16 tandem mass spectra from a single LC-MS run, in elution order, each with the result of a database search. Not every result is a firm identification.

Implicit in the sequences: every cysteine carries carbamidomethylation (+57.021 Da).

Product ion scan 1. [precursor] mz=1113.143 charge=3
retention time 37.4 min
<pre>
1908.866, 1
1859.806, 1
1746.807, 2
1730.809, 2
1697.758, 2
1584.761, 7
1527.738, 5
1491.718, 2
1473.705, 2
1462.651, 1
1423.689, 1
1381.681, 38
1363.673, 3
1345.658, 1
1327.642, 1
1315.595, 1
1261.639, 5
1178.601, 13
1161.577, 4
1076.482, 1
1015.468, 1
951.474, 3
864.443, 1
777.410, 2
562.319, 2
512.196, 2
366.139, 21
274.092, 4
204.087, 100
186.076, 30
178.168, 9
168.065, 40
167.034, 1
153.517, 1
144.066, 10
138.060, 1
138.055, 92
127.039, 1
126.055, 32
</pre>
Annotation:
562.32: y5
777.41: y7 +SQ
864.44: y8 +S
951.47: y9 +S
1015.47: b10-NH3
138.06: ox HexNAc fragment
144.07: ox HexNAc fragment
168.07: ox HexNAc-2H2O
186.08: ox HexNAc-H2O
204.09: ox HexNAc
366.14: ox HexHexNAc
512.20: ox HexHexNAcFuc
1178.60: Y0
1381.68: Y1
1527.74: Y1+Fuc
1584.76: Y2
1730.81: Y2+Fuc
1746.81: Y3
1908.87: Y4
Ranked matches:
  LNSSSQTNSLK, glycosylated (about 2159 Da of glycan, composition uncertain) [strong]

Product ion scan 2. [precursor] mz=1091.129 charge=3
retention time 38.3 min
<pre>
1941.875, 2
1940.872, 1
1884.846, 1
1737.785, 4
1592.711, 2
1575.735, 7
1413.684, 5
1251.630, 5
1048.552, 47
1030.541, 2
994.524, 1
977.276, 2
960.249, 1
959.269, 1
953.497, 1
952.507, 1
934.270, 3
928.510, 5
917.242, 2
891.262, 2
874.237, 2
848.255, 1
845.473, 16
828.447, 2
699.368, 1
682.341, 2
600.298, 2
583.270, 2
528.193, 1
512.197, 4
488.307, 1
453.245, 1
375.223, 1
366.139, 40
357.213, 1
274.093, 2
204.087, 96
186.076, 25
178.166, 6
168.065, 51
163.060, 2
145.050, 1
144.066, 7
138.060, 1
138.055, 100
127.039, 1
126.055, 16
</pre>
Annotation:
375.22: y3 +EVK
488.31: y4 +I
600.30: b6
699.37: b7 +V
357.21: y3-H2O
453.25: b5-H2O
583.27: b6-NH3
682.34: b7-NH3
138.06: ox HexNAc fragment
144.07: ox HexNAc fragment
168.07: ox HexNAc-2H2O
186.08: ox HexNAc-H2O
204.09: ox HexNAc
366.14: ox HexHexNAc
512.20: ox HexHexNAcFuc
528.19: ox Hex2HexNAc
845.47: Y0
1048.55: Y1
1251.63: Y2
1413.68: Y3
1575.74: Y4
1737.79: Y5
Ranked matches:
  ANATIEVK, glycosylated (about 2426 Da of glycan, composition uncertain) [strong]

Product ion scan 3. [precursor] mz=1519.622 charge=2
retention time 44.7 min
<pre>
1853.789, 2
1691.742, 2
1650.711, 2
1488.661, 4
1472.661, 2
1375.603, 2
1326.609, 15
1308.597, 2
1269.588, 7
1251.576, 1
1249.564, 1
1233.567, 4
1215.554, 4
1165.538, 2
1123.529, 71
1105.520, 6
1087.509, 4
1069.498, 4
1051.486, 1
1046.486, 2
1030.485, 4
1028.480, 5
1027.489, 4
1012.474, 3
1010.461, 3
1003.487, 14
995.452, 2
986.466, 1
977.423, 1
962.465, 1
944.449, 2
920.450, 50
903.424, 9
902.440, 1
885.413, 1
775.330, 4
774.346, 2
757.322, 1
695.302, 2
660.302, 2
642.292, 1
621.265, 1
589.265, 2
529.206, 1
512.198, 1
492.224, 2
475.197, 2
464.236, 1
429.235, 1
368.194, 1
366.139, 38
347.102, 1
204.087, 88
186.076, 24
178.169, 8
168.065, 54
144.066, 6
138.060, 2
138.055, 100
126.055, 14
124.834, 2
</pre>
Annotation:
492.22: y4
621.27: y5 +E
429.24: b4
589.27: b5 +C
660.30: b6 +A
774.35: b7 +N
475.20: y4-NH3
642.29: b6-H2O
757.32: b7-NH3
138.06: ox HexNAc fragment
144.07: ox HexNAc fragment
168.07: ox HexNAc-2H2O
186.08: ox HexNAc-H2O
204.09: ox HexNAc
366.14: ox HexHexNAc
512.20: ox HexHexNAcFuc
920.45: Y0
1123.53: Y1
1269.59: Y1+Fuc
1326.61: Y2
1472.66: Y2+Fuc
1488.66: Y3
1650.71: Y4
Ranked matches:
  LSVECANK with an N-glycan of about 2118 Da, composition not settled [strong]

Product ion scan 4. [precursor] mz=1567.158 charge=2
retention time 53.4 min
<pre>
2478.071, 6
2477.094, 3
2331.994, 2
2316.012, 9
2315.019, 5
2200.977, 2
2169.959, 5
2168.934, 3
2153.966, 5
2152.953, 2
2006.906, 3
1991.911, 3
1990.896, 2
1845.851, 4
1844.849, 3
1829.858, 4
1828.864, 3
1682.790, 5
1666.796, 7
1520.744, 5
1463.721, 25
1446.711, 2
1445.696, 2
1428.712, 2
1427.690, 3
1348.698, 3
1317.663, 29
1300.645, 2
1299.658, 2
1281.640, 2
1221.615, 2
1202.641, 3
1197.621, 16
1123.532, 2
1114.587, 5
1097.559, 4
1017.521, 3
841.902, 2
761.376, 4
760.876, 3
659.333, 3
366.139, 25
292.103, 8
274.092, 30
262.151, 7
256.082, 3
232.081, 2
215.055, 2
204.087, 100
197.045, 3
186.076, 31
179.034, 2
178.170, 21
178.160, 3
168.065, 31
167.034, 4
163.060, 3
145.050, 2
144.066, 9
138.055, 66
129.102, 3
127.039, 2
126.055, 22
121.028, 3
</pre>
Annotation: no assignments
Ranked matches: not identified

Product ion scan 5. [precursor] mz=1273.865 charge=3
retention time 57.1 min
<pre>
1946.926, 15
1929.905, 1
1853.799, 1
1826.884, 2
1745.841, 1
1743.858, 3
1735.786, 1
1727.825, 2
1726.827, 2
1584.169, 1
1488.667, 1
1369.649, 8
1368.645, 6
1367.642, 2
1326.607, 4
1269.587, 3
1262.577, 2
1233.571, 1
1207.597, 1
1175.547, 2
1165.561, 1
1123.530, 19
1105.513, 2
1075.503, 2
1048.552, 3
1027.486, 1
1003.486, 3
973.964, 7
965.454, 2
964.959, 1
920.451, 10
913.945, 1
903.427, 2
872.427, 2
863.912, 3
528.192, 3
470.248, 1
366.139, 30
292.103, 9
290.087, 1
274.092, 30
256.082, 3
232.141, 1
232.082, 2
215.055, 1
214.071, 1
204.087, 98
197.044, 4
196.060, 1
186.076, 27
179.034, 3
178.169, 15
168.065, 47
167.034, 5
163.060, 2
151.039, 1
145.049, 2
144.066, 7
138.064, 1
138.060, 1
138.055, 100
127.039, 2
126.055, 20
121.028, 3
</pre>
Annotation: no assignments
Ranked matches: unassigned

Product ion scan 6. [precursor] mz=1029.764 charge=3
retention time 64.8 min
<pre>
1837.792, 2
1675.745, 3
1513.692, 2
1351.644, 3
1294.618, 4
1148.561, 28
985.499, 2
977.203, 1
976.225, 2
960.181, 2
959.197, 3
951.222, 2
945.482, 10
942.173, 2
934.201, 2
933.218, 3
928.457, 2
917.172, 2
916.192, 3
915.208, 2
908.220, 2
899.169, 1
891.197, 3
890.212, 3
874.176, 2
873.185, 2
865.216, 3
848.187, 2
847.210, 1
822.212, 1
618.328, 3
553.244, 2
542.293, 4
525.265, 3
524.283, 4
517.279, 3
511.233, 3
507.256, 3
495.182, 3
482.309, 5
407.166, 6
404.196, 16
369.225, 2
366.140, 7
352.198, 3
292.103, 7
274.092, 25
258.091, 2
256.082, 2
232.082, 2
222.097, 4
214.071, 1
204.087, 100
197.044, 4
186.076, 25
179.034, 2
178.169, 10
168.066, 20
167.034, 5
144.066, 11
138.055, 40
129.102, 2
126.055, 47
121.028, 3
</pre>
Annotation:
404.20: y3 +PCK
517.28: y4 +L
618.33: y5 +T
542.29: b6
129.10: y1-H2O
524.28: b6-H2O
525.27: b6-NH3
138.06: ox HexNAc fragment
144.07: ox HexNAc fragment
168.07: ox HexNAc-2H2O
186.08: ox HexNAc-H2O
204.09: ox HexNAc
274.09: ox NeuAc-H2O
292.10: ox NeuAc
366.14: ox HexHexNAc
945.48: Y0
1148.56: Y1
1294.62: Y1+Fuc
1351.64: Y2
1513.69: Y3
1675.75: Y4
1837.79: Y5
258.09: PC internal
Ranked matches:
  GGN(+2141.79)VTLPCK [strong]
Modified residues: an N-glycan of composition HexNAc6Hex3Fuc1NeuAc1 on N3
Monoisotopic mass: 3086.2630 Da
Intensity explained: 68%

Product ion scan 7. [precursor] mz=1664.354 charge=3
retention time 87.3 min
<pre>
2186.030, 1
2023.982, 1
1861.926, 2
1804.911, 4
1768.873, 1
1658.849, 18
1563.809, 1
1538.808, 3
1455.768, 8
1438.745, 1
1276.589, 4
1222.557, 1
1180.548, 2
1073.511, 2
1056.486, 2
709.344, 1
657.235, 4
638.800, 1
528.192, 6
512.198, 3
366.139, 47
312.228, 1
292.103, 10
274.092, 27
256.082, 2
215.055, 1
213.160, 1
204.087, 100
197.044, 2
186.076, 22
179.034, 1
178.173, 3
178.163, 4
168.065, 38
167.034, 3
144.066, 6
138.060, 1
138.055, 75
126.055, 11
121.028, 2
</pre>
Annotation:
1073.51: y10
213.16: b2 +VL
312.23: b3 +V
1056.49: y10-NH3
138.06: ox HexNAc fragment
144.07: ox HexNAc fragment
168.07: ox HexNAc-2H2O
186.08: ox HexNAc-H2O
204.09: ox HexNAc
274.09: ox NeuAc-H2O
292.10: ox NeuAc
366.14: ox HexHexNAc
512.20: ox HexHexNAcFuc
528.19: ox Hex2HexNAc
657.24: ox HexHexNAcNeuAc
1455.77: Y0
1658.85: Y1
1804.91: Y1+Fuc
1861.93: Y2
2023.98: Y3
2186.03: Y4
Ranked matches:
  VLVAPPSEEAN(+3534.24)TTK picked at isotope +1 [strong]
Modified residues: an N-glycan of composition HexNAc6Hex8Fuc1NeuAc3 on N11
Monoisotopic mass: 4989.0047 Da
Intensity explained: 89%

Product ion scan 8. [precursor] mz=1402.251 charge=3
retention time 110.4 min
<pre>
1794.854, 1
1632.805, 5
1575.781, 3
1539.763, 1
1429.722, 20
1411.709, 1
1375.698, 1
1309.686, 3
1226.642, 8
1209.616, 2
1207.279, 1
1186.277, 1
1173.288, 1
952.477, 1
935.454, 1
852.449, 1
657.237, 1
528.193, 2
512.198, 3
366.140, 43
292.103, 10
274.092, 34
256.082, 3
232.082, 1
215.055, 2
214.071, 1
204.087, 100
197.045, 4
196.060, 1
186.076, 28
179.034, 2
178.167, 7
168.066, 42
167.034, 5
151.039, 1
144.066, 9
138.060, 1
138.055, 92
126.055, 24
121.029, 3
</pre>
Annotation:
852.45: y7
952.48: b8
935.45: b8-NH3
138.06: ox HexNAc fragment
144.07: ox HexNAc fragment
168.07: ox HexNAc-2H2O
186.08: ox HexNAc-H2O
204.09: ox HexNAc
274.09: ox NeuAc-H2O
292.10: ox NeuAc
366.14: ox HexHexNAc
512.20: ox HexHexNAcFuc
528.19: ox Hex2HexNAc
657.24: ox HexHexNAcNeuAc
1226.64: Y0
1429.72: Y1
1575.78: Y1+Fuc
1632.81: Y2
1794.85: Y3
Ranked matches:
  FINSTFLEQK plus an N-glycan near 2977 Da; its composition is open, taking the precursor as the M+1 isotope peak [strong]

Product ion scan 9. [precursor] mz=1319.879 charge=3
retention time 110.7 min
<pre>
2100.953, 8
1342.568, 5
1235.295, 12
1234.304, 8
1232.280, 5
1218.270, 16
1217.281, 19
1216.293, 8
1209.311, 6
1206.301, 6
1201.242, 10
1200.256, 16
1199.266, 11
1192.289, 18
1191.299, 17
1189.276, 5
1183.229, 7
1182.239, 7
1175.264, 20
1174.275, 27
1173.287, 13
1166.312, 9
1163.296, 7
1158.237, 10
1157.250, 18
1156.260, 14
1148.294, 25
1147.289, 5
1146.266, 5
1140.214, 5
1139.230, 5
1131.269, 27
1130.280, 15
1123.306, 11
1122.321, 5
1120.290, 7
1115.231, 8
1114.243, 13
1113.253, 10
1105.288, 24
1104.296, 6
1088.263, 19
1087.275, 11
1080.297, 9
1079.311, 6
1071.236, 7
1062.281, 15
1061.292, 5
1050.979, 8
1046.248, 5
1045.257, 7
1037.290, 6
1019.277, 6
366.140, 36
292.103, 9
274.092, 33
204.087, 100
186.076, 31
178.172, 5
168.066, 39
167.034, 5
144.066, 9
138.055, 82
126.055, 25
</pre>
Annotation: no assignments
Ranked matches: unidentified

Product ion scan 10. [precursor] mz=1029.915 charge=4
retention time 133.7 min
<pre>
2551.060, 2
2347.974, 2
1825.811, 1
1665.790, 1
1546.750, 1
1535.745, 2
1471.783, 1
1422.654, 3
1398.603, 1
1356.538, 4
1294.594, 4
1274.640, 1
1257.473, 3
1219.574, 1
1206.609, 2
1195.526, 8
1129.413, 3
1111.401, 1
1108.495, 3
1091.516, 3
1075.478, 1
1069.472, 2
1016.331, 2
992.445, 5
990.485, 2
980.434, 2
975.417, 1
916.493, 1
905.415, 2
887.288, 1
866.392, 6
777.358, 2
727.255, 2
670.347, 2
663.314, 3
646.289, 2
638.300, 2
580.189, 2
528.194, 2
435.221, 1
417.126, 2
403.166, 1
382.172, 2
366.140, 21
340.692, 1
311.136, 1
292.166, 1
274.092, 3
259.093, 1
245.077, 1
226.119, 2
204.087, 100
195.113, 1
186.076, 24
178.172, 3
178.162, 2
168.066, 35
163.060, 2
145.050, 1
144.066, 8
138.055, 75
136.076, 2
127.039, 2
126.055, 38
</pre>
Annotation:
435.22: y4
663.31: y6 +PM
777.36: y7 +N
905.42: y9 +GA
992.45: y10 +S
1091.52: y11 +V
1219.57: y12 +Q
245.08: b2 +DE
417.13: b4 +GD
580.19: b5 +Y
727.26: b6 +F
887.29: b7 +C
1016.33: b8 +E
1129.41: b9 +L
1257.47: b10 +Q
1356.54: b11 +V
646.29: y6-NH3
975.42: y10-NH3
1111.40: b9-H2O
138.06: ox HexNAc fragment
144.07: ox HexNAc fragment
168.07: ox HexNAc-2H2O
186.08: ox HexNAc-H2O
204.09: ox HexNAc
366.14: ox HexHexNAc
528.19: ox Hex2HexNAc
2347.97: Y0
2551.06: Y1
403.17: CEL internal
136.08: Imm-Y
Ranked matches:
  DEGDYFCELQVSGANPMSSNK with an N-glycan of about 1769 Da, composition not settled [strong]

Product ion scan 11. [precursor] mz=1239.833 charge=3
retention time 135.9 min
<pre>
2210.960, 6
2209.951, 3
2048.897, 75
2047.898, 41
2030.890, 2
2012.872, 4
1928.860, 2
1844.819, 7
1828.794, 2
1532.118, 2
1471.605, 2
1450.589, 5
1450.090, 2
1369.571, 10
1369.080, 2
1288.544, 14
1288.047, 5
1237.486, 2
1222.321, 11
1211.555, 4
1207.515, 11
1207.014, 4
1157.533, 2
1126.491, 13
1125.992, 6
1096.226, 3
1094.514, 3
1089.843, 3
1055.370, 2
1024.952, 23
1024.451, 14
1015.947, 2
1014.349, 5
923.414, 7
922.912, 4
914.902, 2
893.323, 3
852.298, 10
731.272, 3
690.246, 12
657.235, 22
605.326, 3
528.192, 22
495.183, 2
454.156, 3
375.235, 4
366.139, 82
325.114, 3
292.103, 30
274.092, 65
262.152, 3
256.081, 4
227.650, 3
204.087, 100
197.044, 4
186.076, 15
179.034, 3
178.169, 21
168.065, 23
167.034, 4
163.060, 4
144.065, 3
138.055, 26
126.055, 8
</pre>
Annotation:
262.15: y2 +SR
375.24: y3 +L
605.33: y5 +TE
1094.51: y9
138.06: ox HexNAc fragment
144.07: ox HexNAc fragment
168.07: ox HexNAc-2H2O
186.08: ox HexNAc-H2O
204.09: ox HexNAc
274.09: ox NeuAc-H2O
292.10: ox NeuAc
366.14: ox HexHexNAc
528.19: ox Hex2HexNAc
657.24: ox HexHexNAcNeuAc
922.91: Y0++
1024.45: Y1++
1125.99: Y2++
1207.01: Y3++
1288.05: Y4++
1369.08: Y5++
1844.82: Y0
2047.90: Y1
923.41: Y0++ isotope
1024.95: Y1++ isotope
1126.49: Y2++ isotope
1207.52: Y3++ isotope
1288.54: Y4++ isotope
2048.90: Y1 isotope
Ranked matches:
  DAMVGNYTCEVTELSR with an N-glycan of about 1873 Da, composition not settled [strong]

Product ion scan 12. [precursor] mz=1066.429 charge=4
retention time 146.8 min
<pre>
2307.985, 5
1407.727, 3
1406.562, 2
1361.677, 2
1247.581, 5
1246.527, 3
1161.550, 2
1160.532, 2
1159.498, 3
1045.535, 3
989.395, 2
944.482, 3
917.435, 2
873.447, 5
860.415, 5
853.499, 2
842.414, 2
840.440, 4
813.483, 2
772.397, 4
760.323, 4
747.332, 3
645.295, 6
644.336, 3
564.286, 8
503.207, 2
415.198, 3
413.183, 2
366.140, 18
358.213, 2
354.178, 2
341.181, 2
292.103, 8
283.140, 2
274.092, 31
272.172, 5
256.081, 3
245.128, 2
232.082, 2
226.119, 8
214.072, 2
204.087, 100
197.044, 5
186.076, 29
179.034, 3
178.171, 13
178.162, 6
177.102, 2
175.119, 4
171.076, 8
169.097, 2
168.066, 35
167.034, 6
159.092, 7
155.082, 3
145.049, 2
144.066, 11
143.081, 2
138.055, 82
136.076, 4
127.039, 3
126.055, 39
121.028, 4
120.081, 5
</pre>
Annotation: no assignments
Ranked matches: not identified

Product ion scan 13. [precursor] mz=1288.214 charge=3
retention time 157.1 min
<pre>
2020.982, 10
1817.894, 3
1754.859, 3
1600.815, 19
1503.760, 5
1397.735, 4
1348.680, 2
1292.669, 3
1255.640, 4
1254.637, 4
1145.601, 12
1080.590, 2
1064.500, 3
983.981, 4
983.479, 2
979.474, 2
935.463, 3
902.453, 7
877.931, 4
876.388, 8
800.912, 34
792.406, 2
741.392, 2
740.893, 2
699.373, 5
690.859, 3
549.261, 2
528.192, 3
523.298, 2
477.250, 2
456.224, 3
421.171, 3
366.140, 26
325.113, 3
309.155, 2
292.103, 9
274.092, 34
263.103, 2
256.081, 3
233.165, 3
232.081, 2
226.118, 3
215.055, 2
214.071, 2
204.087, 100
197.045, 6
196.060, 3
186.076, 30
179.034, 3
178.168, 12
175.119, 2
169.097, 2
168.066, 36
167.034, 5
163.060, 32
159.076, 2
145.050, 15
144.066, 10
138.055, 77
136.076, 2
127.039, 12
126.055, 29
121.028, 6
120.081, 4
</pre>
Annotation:
175.12: y1 +R
1397.74: y12
699.37: y12++
159.08: b2 +SA
421.17: b4 +FD
876.39: b8
690.86: y12-NH3++
138.06: ox HexNAc fragment
144.07: ox HexNAc fragment
168.07: ox HexNAc-2H2O
186.08: ox HexNAc-H2O
204.09: ox HexNAc
274.09: ox NeuAc-H2O
292.10: ox NeuAc
366.14: ox HexHexNAc
528.19: ox Hex2HexNAc
1817.89: Y0
2020.98: Y1
263.10: FD internal
309.16: PPN internal
456.22: PPNF internal
120.08: Imm-F
Ranked matches:
  SAFDPPNFPICLLGN(+2042.72)R picked at isotope +2 [strong]
Modified residues: an N-glycan of composition HexNAc4Hex4NeuAc2 on N15
Monoisotopic mass: 3859.6127 Da
Intensity explained: 58%

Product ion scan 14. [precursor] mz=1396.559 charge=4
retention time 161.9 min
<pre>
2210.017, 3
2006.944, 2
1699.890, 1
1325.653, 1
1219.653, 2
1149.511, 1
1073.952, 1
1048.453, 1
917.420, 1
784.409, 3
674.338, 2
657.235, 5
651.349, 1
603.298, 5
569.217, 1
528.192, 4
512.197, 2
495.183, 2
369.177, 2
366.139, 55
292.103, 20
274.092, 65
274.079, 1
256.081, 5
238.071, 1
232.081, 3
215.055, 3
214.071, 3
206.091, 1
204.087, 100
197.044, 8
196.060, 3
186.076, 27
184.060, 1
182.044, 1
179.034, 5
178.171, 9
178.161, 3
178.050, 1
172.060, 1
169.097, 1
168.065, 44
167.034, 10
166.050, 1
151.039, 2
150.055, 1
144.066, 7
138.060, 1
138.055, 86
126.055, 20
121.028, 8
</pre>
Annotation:
603.30: y5
674.34: y6 +A
917.42: y8 +NE
1048.45: y9 +M
1149.51: y10 +T
138.06: ox HexNAc fragment
144.07: ox HexNAc fragment
168.07: ox HexNAc-2H2O
186.08: ox HexNAc-H2O
204.09: ox HexNAc
274.09: ox NeuAc-H2O
292.10: ox NeuAc
366.14: ox HexHexNAc
512.20: ox HexHexNAcFuc
528.19: ox Hex2HexNAc
657.24: ox HexHexNAcNeuAc
2006.94: Y0
2210.02: Y1
169.10: AP internal
Ranked matches:
  AVISMLN(+3575.27)ETMNEAPEETK picked at isotope +1 [strong]
Modified residues: an N-glycan of composition HexNAc7Hex7Fuc1NeuAc3 on N7
Monoisotopic mass: 5581.2032 Da
Intensity explained: 80%

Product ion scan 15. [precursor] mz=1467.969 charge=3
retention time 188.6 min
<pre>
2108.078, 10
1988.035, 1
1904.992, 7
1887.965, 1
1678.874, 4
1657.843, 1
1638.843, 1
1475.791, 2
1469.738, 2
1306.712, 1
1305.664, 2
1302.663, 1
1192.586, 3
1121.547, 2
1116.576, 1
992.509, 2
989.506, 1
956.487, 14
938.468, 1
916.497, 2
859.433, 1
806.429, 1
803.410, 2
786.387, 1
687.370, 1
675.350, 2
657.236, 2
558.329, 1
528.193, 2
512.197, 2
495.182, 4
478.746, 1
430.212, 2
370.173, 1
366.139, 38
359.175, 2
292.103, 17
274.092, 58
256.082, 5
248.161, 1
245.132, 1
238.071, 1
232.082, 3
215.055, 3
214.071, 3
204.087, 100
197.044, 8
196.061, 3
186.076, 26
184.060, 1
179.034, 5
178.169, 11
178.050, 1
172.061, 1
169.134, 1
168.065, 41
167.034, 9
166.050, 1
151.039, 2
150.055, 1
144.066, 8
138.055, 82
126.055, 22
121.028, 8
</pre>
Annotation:
248.16: y2 +TK
989.51: y8
1475.79: y12
245.13: b2 +LM
359.18: b3 +N
430.21: b4 +A
803.41: b7 +PLY
916.50: b8 +L
1116.58: b10 +AE
1302.66: b11 +W
1657.84: b14 +QNI
786.39: b7-NH3
138.06: ox HexNAc fragment
144.07: ox HexNAc fragment
168.07: ox HexNAc-2H2O
186.08: ox HexNAc-H2O
204.09: ox HexNAc
366.14: ox HexHexNAc
512.20: ox HexHexNAcFuc
528.19: ox Hex2HexNAc
1904.99: Y0
2108.08: Y1
558.33: PLYLA internal
687.37: PLYLAE internal
Ranked matches:
  LMNAPLYLAEWQNITK with an N-glycan of about 2497 Da, composition not settled [strong]

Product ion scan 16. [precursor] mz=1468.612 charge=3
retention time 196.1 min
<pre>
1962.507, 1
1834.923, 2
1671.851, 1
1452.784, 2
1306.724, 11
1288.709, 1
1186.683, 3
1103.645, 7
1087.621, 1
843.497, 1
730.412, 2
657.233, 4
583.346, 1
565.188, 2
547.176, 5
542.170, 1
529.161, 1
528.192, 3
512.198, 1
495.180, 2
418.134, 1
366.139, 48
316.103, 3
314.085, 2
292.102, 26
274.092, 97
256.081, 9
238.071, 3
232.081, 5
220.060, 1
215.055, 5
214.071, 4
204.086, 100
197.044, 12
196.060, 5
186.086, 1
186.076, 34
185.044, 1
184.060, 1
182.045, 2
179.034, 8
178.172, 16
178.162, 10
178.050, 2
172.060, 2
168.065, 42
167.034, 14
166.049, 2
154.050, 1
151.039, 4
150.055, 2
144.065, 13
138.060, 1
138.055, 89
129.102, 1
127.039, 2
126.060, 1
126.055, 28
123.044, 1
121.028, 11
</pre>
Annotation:
583.35: b5
730.41: b6 +F
843.50: b7 +L
129.10: y1-H2O
138.06: ox HexNAc fragment
144.07: ox HexNAc fragment
168.07: ox HexNAc-2H2O
186.08: ox HexNAc-H2O
204.09: ox HexNAc
274.09: ox NeuAc-H2O
292.10: ox NeuAc
366.14: ox HexHexNAc
512.20: ox HexHexNAcFuc
528.19: ox Hex2HexNAc
657.23: ox HexHexNAcNeuAc
1103.65: Y0
1306.72: Y1
1452.78: Y1+Fuc
1671.85: Y3
Ranked matches:
  ELNILFLN(+3298.15)K picked at isotope +2 [strong]
Modified residues: an N-glycan of composition HexNAc5Hex6Fuc1NeuAc4 on N8
Monoisotopic mass: 4400.7920 Da
Intensity explained: 73%

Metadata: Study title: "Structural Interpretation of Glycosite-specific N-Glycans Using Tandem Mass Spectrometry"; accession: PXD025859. Digestion was done with trypsin. Tandem mass spectra were obtained on Orbitrap Fusion Lumos by means of HCD fragmentation.